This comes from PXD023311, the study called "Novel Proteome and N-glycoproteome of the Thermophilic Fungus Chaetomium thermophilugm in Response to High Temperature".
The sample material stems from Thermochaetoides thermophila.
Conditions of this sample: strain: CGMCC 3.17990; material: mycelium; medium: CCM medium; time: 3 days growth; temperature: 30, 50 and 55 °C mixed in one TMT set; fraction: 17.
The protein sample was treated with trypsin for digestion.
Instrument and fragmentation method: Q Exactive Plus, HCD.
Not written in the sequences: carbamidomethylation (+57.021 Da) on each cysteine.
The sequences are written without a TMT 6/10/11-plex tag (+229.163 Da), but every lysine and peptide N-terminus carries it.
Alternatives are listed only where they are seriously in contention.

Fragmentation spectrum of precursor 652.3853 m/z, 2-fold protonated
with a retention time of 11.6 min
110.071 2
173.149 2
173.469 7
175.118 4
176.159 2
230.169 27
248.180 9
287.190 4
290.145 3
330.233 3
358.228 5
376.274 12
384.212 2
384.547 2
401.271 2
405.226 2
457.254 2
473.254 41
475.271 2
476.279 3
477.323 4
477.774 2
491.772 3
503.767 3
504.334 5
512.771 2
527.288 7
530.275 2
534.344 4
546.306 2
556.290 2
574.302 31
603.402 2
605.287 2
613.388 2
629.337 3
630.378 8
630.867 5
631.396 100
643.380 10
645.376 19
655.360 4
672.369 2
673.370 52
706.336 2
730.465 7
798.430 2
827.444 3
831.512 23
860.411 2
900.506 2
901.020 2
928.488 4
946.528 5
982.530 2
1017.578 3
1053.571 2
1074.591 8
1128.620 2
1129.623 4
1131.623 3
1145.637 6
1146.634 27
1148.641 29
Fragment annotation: 631.396: y4, 673.370: b5, 473.254: b3, 574.302: b4, 230.169: cleaved tag, 831.512: y6, 645.376: a5, 376.274: y1, 643.380: precursor-H2O++, 730.465: y5, 358.228: b2, 655.360: b5-H2O, 534.344: y3, 928.488: b8, 287.190: b1, 477.323: y2, 330.233: a2, 1017.578: y8, 827.444: b7, 556.290: b4-H2O, 613.388: y4-H2O, 546.306: a4
Best match: GADTVPGTK [0.99]
Modified residues: only the fixed ones; Molecular formula: C51[13C]8H100N12[15N]2O18; Monoisotopic mass: 1302.7549 Da; Share of listed intensity explained: 66%; Cleavages seen: 8 of 8; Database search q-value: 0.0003; Organism: Chaetomium thermophilum; Order taken from the database: none